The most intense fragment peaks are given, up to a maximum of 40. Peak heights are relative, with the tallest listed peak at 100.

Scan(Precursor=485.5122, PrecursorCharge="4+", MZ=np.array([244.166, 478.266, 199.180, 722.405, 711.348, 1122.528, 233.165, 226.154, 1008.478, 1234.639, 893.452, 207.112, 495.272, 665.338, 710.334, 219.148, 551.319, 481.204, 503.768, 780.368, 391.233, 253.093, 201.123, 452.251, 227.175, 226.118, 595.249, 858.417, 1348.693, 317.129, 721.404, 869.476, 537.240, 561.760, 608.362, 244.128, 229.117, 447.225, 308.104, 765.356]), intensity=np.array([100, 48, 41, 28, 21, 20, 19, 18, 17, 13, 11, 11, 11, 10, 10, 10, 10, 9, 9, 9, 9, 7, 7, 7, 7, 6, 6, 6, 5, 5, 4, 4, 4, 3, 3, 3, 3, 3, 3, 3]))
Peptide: IIDKNGIHDLDNISFPK (good, 90%)
Modifications: none; Calculated monoisotopic mass: 1938.0211 Da; Mass error: -0.7 ppm; Matched intensity: 54%; Bonds covered: 7 of 16; Source protein: Proteasome subunit beta type-2 (PSMB2, P49721); Precursor neutral mass: 1938.020 Da; Order not shown by the fragments: D3-D9, L10-D11, P16-K17
Annotated peaks:
- a2, 199.180
- IS internal, 201.123
- y2-18, 226.154
- b2, 227.175
- ID internal, 229.117
- DK internal, 244.128
- y2, 244.166
- HD internal, 253.093
- y3, 391.233
- y4, 478.266
- HDLD internal, 481.204
- b9(2+), 503.768
- b11, 1234.639
- b12, 1348.693

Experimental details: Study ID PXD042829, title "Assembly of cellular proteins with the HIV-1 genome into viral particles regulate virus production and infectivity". The biological material was derived from Homo sapiens. Experimental condition: strain: SupT1; material: Flag immunoprecipitate from cell lysate. Digested with trypsin. MS/MS acquired on Q Exactive. The software merged each recognised isotope cluster into one peak at charge 1.